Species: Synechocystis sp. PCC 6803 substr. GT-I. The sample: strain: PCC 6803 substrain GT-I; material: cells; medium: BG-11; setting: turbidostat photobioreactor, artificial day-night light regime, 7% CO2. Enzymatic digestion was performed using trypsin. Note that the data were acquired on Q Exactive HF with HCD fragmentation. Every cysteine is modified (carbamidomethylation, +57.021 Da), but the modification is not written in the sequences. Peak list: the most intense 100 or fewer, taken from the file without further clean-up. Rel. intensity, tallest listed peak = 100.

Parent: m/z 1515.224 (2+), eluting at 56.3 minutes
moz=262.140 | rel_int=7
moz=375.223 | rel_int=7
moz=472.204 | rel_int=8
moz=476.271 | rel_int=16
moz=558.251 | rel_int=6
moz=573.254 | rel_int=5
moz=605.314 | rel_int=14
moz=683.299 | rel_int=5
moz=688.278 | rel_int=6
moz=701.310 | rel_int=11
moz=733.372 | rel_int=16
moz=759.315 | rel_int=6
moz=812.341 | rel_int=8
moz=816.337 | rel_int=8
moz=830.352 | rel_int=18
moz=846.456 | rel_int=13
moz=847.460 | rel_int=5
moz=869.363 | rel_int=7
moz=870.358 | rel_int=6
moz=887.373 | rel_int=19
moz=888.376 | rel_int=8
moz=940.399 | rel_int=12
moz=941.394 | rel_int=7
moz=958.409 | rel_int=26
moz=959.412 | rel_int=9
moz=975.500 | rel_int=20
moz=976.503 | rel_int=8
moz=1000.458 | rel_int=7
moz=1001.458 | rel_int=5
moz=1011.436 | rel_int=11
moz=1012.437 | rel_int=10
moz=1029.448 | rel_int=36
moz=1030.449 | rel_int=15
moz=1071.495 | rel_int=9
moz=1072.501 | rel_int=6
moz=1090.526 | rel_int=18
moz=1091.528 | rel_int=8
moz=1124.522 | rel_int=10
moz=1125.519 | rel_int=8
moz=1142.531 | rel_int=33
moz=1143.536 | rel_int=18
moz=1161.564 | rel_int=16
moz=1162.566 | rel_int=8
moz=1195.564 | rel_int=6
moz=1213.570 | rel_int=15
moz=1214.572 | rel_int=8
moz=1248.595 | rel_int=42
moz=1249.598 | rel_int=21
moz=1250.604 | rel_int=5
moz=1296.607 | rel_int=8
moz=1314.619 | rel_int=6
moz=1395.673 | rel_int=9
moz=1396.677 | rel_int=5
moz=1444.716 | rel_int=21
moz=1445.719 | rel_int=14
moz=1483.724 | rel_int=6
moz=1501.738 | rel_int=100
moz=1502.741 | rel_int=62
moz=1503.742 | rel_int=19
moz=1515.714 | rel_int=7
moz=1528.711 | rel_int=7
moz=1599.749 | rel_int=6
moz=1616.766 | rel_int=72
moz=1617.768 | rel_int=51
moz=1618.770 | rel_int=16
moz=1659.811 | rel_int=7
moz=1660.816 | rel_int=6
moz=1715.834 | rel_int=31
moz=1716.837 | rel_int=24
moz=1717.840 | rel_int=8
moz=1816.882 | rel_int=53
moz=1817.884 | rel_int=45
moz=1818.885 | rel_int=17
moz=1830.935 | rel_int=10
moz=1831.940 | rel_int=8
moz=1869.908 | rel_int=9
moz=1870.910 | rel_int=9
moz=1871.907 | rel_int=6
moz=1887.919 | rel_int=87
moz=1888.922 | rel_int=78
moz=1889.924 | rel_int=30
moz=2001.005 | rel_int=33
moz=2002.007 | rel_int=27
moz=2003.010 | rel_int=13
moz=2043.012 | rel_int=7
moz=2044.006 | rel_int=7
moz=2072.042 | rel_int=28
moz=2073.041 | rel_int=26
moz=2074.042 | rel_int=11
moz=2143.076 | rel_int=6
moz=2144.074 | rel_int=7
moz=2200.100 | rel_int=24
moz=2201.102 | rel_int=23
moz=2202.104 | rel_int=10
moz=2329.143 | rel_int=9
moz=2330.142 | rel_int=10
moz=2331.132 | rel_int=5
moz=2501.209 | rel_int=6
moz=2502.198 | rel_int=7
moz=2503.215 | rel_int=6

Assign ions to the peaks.
mz,ion
1501.738,y14
1887.919,y18
1888.922,y18 isotope
1616.766,y15
1502.741,y14 isotope
1816.882,y17
1617.768,y15 isotope
1817.884,y17 isotope
1248.595,y11
1029.448,b11
1142.531,b12
2001.005,y19
1715.834,y16
1889.924,y18 2nd isotope
2072.042,y20
2002.007,y19 isotope
958.409,b10
2073.041,y20 isotope
2200.100,y22
1716.837,y16 isotope
2201.102,y22 isotope
1444.716,y13
1249.598,y11 isotope
975.500,y8
1503.742,y14 2nd isotope
887.373,b9
830.352,b8
1090.526,y9
1143.536,b12 isotope
1818.885,y17 2nd isotope
476.271,y4
733.372,y6
1618.770,y15 2nd isotope
1161.564,y10
1030.449,b11 isotope
1213.570,b13
1445.719,y13 isotope
605.314,y5
2003.010,y19 2nd isotope
846.456,y7
940.399,b10-H2O
1011.436,b11-H2O
701.310,b7
2074.042,y20 2nd isotope
2202.104,y22 2nd isotope
1124.522,b12-H2O
2330.142,y23 isotope
1012.437,b11-H2O isotope
959.412,b10 isotope
1869.908,y18-H2O
1870.910,y18-H2O isotope
1395.673,b15-H2O
2329.143,y23
976.503,y8 isotope
1162.566,y10 isotope
1717.840,y16 2nd isotope
812.341,b8-H2O
888.376,b9 isotope
1091.528,y9 isotope
1296.607,b14-H2O
472.204,b5
1125.519,b12-H2O isotope
1214.572,b13 isotope
375.223,y3
869.363,b9-H2O
262.140,y2
2144.074,y21 isotope
941.394,b10-H2O isotope
1528.711,b16
1195.564,b13-H2O
1314.619,b14
1599.749,y15-NH3
2143.076,y21
1871.907,y18-H2O 2nd isotope
1483.724,y14-H2O
870.358,b9-H2O isotope
1001.458,a11
1396.677,b15-H2O isotope
683.299,b7-H2O
573.254,b6
2331.132,y23 2nd isotope
1250.604,y11 2nd isotope
847.460,y7 isotope

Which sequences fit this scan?
AAN(+0.98)DVTQEGAAIATVDGPVSADELQETLDK 95%

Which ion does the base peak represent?
mz=1501.738; ion=y14; description=the last 14 residues (GPVSADELQETLDK), charge 1+

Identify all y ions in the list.
y2, y3, y4, y5, y6, y7, y8, y9, y10, y11, y13, y14, y15, y16, y17, y18, y19, y20, y21, y22 and y23.